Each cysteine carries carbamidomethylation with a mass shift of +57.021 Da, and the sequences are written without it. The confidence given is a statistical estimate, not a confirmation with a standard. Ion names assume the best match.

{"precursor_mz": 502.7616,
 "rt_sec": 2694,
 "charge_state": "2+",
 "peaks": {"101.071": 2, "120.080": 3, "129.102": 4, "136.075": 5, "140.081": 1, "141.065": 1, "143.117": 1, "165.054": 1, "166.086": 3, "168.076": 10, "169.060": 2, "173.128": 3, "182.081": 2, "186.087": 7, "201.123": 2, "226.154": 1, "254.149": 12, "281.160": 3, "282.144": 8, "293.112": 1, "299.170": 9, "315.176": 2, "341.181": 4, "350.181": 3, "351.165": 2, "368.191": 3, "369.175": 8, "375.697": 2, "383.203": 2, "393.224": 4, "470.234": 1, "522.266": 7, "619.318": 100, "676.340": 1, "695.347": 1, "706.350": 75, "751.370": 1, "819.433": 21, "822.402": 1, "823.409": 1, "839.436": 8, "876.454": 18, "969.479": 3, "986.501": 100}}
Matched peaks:
- 166.086: y1
- 393.224: y3
- 522.266: y4
- 619.318: y5
- 706.350: y6
- 819.433: y7
- 876.454: y8
- 186.087: b2
- 299.170: b3
- 839.436: b8
- 168.076: b2-H2O
- 169.060: b2-NH3
- 281.160: b3-H2O
- 282.144: b3-NH3
- 368.191: b4-H2O
- 369.175: b4-NH3
- 751.370: b7-NH3
- 375.697: b7-H2O²⁺
- 822.402: b8-NH3
- 101.071: a1
- 173.128: internal IS-CO
- 201.123: internal IS
- 383.203: internal PER
- 470.234: internal SPER
- 120.080: imm. F
Potential peptides:
1. QGISPERAF 0.99
Modified residues: none
Elemental formula: C44H69N13O14
Error: -0.0 ppm
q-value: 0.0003
Neutral mass: 1003.509 Da
Order taken from the database: R7-A8

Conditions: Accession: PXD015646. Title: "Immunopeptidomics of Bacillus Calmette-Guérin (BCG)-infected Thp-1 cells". The sample: organism: Homo sapiens infected with Mycobacterium bovis BCG; strain: THP-1; material: macrophage-like cells (PMA-differentiated); treatment: infection with BCG-GFP; extract: HLA class I-bound peptides (W6/32 immunoprecipitation); fraction: pooled odd HPLC fractions. Undigested sample; no protease applied. The spectra were recorded on Orbitrap Fusion Lumos.